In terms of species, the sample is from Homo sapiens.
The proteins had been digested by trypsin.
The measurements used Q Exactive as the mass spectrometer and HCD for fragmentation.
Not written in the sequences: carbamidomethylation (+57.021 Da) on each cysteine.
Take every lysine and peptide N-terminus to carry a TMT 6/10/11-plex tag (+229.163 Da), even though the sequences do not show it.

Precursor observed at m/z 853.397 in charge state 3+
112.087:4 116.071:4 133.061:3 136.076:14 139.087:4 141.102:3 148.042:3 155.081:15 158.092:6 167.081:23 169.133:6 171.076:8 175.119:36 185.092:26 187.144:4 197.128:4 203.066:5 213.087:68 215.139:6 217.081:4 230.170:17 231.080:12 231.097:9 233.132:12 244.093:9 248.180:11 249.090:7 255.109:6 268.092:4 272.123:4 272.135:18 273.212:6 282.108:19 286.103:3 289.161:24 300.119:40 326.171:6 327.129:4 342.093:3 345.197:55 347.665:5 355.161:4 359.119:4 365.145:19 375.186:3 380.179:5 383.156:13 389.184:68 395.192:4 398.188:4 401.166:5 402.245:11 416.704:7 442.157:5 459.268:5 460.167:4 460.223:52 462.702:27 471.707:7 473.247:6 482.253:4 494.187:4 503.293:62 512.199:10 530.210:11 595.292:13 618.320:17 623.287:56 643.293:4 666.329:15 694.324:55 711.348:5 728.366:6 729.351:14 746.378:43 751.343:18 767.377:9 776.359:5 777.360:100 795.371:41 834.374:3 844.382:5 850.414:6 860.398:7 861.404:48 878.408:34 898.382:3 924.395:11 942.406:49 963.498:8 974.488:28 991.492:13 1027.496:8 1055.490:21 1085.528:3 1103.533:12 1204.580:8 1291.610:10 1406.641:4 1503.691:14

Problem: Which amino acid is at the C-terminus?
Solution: Residue: arginine (R).

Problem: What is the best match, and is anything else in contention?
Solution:
#1 N(deam)DYATM(ox)LPDSTEIDQDTINR [99%]

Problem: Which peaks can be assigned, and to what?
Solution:
R-NH3 immonium: 112.09
Y immonium: 136.08
y1-NH3: 158.09
y1: 175.12
internal PD-CO: 185.09
internal TI-CO: 187.14
internal TI-H2O: 197.13
internal DS: 203.07
internal PD: 213.09
internal TI: 215.14
internal DT: 217.08
whole tag: 230.17
internal TM(ox)-H2O: 231.08
internal TE: 231.10
internal DQ: 244.09
internal TM(ox): 249.09
y2-NH3: 272.14
internal PDS-H2O: 282.11
y2: 289.16
internal PDS: 300.12
internal LPD: 326.17
b1: 345.20
internal DQD: 359.12
internal PDST: 401.17
y3: 402.25
internal DQDT: 460.17
b2: 460.22
y4: 503.29
internal PDSTE: 530.21
a3: 595.29
y5: 618.32
b3: 623.29
internal PDSTEI: 643.29
a4: 666.33
b4: 694.32
y6-H2O: 728.37
y6-NH3: 729.35
y6: 746.38
a5: 767.38
b5-H2O: 777.36
b5: 795.37
y7-NH3: 844.38
y7: 861.40
b6-CH4SO: 878.41
b6-H2O: 924.40
b6: 942.41
y8: 974.49
b7-CH4SO: 991.49
a7: 1027.50
b7: 1055.49
y9-H2O: 1085.53
y9: 1103.53
y10: 1204.58
y11: 1291.61
y12: 1406.64
y13: 1503.69

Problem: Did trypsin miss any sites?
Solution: Zero.

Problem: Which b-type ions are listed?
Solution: b1, b2, b3, b4, b5, b6 and b7.